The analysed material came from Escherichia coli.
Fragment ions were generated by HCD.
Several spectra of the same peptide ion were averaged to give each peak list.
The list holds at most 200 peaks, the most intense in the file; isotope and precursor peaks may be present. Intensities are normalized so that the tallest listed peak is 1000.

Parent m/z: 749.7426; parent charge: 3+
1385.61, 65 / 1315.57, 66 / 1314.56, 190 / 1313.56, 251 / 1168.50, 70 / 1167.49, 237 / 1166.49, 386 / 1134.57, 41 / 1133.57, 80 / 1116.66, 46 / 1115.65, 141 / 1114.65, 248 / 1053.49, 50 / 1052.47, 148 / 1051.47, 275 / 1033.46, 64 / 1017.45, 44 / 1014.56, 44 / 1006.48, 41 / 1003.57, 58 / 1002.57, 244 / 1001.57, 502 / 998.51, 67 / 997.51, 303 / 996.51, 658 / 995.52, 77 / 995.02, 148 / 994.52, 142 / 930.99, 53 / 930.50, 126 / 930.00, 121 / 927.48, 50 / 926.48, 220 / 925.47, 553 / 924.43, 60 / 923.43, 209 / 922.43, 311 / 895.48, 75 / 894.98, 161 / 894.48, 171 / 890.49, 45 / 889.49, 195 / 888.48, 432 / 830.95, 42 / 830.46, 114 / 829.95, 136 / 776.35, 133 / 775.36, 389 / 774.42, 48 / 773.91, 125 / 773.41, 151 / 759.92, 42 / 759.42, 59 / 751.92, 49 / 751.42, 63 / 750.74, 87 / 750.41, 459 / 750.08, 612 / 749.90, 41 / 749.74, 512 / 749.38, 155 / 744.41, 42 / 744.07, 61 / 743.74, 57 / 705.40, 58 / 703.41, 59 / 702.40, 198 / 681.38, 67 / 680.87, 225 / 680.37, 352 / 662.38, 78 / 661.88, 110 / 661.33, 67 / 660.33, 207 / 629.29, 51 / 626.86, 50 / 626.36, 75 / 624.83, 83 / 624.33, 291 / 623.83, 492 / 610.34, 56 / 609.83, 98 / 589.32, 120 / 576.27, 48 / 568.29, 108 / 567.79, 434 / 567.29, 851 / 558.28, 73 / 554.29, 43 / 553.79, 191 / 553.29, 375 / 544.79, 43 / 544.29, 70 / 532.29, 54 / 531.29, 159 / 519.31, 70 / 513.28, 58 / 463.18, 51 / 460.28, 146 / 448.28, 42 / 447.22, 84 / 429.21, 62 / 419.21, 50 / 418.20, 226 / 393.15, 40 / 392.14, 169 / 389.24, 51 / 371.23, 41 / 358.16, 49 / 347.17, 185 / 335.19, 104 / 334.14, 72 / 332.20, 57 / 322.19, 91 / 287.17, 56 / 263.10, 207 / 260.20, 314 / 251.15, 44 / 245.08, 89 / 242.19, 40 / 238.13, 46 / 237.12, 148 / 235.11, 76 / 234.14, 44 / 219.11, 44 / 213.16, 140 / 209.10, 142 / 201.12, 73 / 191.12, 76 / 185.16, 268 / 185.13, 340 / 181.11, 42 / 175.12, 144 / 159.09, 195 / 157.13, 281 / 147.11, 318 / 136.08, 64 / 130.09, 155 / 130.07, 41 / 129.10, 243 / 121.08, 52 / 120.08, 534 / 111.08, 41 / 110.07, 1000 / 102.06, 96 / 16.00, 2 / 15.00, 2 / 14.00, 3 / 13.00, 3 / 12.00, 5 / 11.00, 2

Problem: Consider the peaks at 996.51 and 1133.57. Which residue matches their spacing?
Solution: Gap: 137.06 | Match: histidine (H) | Residue mass: 137.06

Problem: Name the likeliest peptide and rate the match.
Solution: EVQRPSIDAHLLWLEAELK
Confidence: very high

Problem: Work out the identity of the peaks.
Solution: 102.06 [a1], 110.07 [imm H], 111.08 [imm H iso1], 129.10 [y1-H2O], 130.09 [y1-NH3], 147.11 [y1], 159.09 [imm W], 181.11 [internal AH-CO], 201.12 [a2], 209.10 [internal AH], 242.19 [y2-H2O], 251.15 [internal HL], 260.20 [y2], 322.19 [internal AHL], 371.23 [y3-H2O], 389.24 [y3], 429.21 [internal WLE], 460.28 [y4], 513.28 [b4], 558.28 [b10-H2O^2+], 567.29 [b10^2+], 567.79 [b10^2+ iso1], 568.29 [b10^2+ iso2], 589.32 [y5], 623.83 [b11^2+], 624.33 [b11^2+ iso1], 624.83 [b11^2+ iso2], 626.36 [y10^2+], 626.86 [y10^2+ iso1], 661.88 [y11^2+], 662.38 [y11^2+ iso1], 680.37 [b12^2+], 680.87 [b12^2+ iso1], 681.38 [b12^2+ iso2], 702.40 [y6], 703.41 [y6 iso1], 743.74 [parent-H2O^3+], 744.07 [parent-H2O^3+ iso1], 744.41 [parent-H2O^3+ iso2], 749.74 [parent^3+], 750.08 [parent^3+ iso1], 750.41 [parent^3+ iso2], 750.74 [parent^3+ iso3], 773.41 [b13^2+], 773.91 [b13^2+ iso1], 774.42 [b13^2+ iso2], 829.95 [b14^2+], 830.46 [b14^2+ iso1], 830.95 [b14^2+ iso2], 888.48 [y7], 889.49 [y7 iso1], 890.49 [y7 iso2], 894.48 [b15^2+], 894.98 [b15^2+ iso1], 895.48 [b15^2+ iso2], 925.47 [b8], 926.48 [b8 iso1], 927.48 [b8 iso2], 930.00 [b16^2+], 930.50 [b16^2+ iso1], 930.99 [b16^2+ iso2], 994.52 [b17^2+], 995.02 [b17^2+ iso1], 995.52 [b17^2+ iso2], 996.51 [b9], 997.51 [b9 iso1], 998.51 [b9 iso2], 1001.57 [y8], 1002.57 [y8 iso1], 1003.57 [y8 iso2], 1114.65 [y9], 1115.65 [y9 iso1], 1116.66 [y9 iso2], 1133.57 [b10], 1134.57 [b10 iso1]

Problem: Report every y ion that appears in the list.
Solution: y1, y2, y3, y4, y5, y6, y7, y8, y9, y10 and y11.